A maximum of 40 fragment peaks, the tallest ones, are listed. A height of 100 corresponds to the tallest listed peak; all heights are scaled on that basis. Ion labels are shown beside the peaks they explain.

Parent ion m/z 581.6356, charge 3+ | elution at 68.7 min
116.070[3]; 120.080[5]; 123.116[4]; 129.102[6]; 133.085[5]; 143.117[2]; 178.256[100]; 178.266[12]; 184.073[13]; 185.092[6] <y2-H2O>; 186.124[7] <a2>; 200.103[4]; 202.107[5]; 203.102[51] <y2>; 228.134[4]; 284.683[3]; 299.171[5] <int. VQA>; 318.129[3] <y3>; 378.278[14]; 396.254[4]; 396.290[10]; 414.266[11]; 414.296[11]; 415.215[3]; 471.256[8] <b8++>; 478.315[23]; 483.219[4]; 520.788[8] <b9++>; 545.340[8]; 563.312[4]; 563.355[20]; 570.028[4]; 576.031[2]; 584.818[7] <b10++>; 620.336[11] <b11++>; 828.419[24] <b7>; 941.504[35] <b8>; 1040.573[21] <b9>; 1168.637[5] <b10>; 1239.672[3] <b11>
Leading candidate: NVERLSELVQAVSDPS
Confidence in the match: fairly confident, 90%
Modifications: none
Formula: C73H123N21O28
Share of listed intensity explained: 41%
Cleavages seen: 7 of 15
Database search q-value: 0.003
Source protein: Tripeptidyl-peptidase 1 (TPP1, O14773)
Residues: 57-72
Organism: Homo sapiens
Observed mass: 1741.885 Da
Order not fixed by the main ion series: N1-E7, V12-S13, P15-S16

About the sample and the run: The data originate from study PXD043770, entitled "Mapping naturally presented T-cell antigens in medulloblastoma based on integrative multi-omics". organism=Homo sapiens. Protease treatment was omitted before the peptides were measured. The measurements used Orbitrap Fusion Lumos as the mass spectrometer and HCD for fragmentation.